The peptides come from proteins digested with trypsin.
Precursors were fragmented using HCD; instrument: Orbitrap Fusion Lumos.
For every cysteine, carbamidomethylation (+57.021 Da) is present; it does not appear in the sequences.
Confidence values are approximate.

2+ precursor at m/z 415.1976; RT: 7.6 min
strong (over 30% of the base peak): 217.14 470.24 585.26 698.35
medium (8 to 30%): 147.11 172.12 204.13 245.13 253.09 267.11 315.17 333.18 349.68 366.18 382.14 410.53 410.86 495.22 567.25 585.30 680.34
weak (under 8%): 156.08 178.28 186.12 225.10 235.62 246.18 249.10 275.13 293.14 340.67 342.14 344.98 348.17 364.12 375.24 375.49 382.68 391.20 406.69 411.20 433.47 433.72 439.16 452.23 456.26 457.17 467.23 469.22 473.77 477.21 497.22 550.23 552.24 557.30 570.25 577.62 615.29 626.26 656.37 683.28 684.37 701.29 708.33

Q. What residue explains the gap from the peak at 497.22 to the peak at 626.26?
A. The distance between the peaks is 129.04, which fits the residue mass of glutamate (E), 129.04.

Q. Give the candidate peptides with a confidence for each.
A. MLDHEGK
Estimated probability: 99%

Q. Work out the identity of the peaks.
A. {"147.11": "y1", "204.13": "y2", "333.18": "y3", "470.24": "y4", "235.62": "y4^2", "585.26": "y5", "293.14": "y5^2", "698.35": "y6", "349.68": "y6^2", "245.13": "b2", "497.22": "b4", "626.26": "b5", "683.28": "b6", "342.14": "b6^2", "186.12": "y2-H2O", "315.17": "y3-H2O", "452.23": "y4-H2O", "567.25": "y5-H2O", "680.34": "y6-H2O", "340.67": "y6-H2O^2", "217.14": "a2", "469.22": "a4", "406.69": "prec-NH3^2", "225.10": "internal DH-CO", "249.10": "internal HE-H2O", "253.09": "internal DH", "267.11": "internal HE", "364.12": "internal DHE-H2O", "366.18": "internal LDH", "382.14": "internal DHE", "439.16": "internal DHEG", "495.22": "internal LDHE"}

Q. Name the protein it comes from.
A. Pre-mRNA-splicing factor ISY1 homolog (ISY1, Q9ULR0, Homo sapiens), residues 106 to 112; the same sequence is also encoded elsewhere (other genes: 2).

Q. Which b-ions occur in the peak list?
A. b2, b4, b5 and b6.

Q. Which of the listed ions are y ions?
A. y1, y2, y3, y4, y5 and y6.

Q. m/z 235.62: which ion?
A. The signal at m/z 235.62 corresponds to y4^2, namely the last 4 residues (HEGK), charge 2+.